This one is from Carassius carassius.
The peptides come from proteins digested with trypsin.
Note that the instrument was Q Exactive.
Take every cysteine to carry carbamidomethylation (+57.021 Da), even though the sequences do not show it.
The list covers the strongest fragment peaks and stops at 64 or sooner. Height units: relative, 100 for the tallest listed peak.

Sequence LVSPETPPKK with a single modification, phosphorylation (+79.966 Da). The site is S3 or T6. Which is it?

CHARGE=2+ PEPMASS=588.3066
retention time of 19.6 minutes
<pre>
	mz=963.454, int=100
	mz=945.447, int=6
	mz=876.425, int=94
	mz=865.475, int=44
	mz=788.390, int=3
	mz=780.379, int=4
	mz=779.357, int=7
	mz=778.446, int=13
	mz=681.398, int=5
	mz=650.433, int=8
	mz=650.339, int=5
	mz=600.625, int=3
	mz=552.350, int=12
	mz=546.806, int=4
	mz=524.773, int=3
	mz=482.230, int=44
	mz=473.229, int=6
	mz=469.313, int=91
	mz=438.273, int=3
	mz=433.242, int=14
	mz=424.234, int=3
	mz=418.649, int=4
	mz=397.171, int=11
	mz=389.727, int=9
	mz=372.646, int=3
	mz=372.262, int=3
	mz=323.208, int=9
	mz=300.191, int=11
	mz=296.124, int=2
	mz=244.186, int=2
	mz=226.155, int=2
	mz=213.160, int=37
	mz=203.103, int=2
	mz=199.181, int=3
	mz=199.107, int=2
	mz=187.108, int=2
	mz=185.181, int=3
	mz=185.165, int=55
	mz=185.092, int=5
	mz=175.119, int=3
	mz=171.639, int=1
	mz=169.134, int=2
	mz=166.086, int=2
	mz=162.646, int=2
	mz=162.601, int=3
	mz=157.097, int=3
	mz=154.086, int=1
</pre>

The ions b3+ at 300.191, y6+ at 779.357 and y7+ at 876.425 fit T6 and not S3. The position is T6, as in LVSPET(ph)PPKK.

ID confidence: 0.99
Explained peaks:
- internal SP-CO, 157.097
- internal SP, 185.092
- a2+, 185.165
- internal VS, 187.108
- b2+, 213.160
- internal PK, 226.155
- b3+, 300.191
- internal PPK, 323.208
- y3+, 372.262
- y7-H3PO4++, 389.727
- y8-H3PO4++, 433.242
- y4+, 469.313
- y8-H2O++, 473.229
- y8++, 482.230
- y5-H3PO4+, 552.350
- y6-H3PO4+, 681.398
- y7-H3PO4+, 778.446
- y6+, 779.357
- y8-H3PO4+, 865.475
- y7+, 876.425
- y8-H2O+, 945.447
- y8+, 963.454